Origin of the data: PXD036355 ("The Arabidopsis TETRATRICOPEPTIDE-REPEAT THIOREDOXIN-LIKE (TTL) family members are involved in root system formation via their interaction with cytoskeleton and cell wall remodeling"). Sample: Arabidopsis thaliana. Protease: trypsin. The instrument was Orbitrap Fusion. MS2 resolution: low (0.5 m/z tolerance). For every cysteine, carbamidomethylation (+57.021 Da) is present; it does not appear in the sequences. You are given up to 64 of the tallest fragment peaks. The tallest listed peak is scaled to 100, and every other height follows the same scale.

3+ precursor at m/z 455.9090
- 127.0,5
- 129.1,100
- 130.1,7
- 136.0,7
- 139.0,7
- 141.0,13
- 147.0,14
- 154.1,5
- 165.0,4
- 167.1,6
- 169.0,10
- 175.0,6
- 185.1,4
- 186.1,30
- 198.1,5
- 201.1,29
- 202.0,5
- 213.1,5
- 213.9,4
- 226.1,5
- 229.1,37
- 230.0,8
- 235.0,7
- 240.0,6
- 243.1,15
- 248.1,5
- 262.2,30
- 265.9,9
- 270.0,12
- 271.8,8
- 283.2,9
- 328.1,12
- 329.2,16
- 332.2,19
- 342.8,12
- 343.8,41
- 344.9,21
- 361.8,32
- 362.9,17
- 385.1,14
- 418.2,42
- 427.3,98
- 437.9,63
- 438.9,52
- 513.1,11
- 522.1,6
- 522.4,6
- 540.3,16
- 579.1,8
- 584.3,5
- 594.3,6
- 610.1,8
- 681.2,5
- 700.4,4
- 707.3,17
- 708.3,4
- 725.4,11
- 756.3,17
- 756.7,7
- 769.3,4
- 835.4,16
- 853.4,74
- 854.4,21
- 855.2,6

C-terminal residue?
Lysine, i.e. K.

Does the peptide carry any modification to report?
No, nothing to report.

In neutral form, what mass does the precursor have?
1364.705 Da, calculated as (m/z − 1.00728) × 3.

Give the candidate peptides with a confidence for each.
GKDLVPGDDHGKK 0.99

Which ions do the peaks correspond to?
129.1 → y1-H2O
147.0 → y1
169.0 → b2-NH3
186.1 → b2
283.2 → b3-H2O
332.2 → y3
427.3 → y8^2+
513.1 → b5
584.3 → y5
756.3 → y7
835.4 → y8-H2O
853.4 → y8
854.4 → y8 isotope

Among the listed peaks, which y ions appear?
y1, y3, y5, y7 and y8.

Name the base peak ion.
Ion: y1-H2O. m/z: 129.1. Corresponds to the last residue (K), charge 1+ after loss of water.

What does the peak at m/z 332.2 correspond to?
m/z 332.2 corresponds to y3, i.e. the last 3 residues (GKK), charge 1+.